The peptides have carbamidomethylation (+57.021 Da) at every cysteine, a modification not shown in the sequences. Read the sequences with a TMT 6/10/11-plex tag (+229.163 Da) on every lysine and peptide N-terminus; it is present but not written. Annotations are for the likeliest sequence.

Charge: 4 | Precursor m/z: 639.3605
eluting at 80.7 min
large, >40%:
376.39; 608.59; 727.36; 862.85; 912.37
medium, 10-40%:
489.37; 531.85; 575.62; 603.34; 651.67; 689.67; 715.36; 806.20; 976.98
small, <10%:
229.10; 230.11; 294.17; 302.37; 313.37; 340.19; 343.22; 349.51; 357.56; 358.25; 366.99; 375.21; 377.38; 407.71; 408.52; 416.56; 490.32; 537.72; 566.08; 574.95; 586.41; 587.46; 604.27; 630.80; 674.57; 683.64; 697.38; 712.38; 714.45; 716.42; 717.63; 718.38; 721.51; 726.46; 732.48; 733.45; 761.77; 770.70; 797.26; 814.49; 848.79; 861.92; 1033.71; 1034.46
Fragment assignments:
mz,ion
376.39,y1 +K
489.37,y2 +L
603.34,y3 +N
732.48,y4 +E
608.59,y9 2+
770.70,b12 2+
806.20,b13 2+ +A
862.85,b14 2+ +L
912.37,b15 2+ +V
976.98,b16 2+ +E
651.67,b16 3+
1033.71,b17 2+ +N
689.67,b17 3+
586.41,y3-NH3
715.36,y4-NH3
531.85,b13-H2O 3+
575.62,b14 3+ or y15-H2O 3+
377.38,y1 isotope
490.32,y2 isotope
587.46,y3-NH3 isotope
604.27,y3 isotope
716.42,y4-NH3 isotope
733.45,y4 isotope
Top candidate: HIFWGSGSHTLSALVENLK 0.99
Modified residues: only the fixed ones; Calculated monoisotopic mass: 2553.4109 Da; Share of listed intensity explained: 71%; Cleavages seen: 8 of 18; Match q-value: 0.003; Source protein: Transferrin receptor protein 1 (Tfrc, Q62351); Location: 702-720; Organism: Mus musculus

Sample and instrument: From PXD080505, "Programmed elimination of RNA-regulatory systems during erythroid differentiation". Species in the dataset: Homo sapiens and Mus musculus. Experimental condition: material: sorted blood reticulocytes; method: TMT multiplexed, SPS-MS3 with FAIMS; fraction: BPRP fraction 11. Enzyme: trypsin. MS2 fragmentation method: CID. Expect fragment mass errors of up to 0.5 m/z.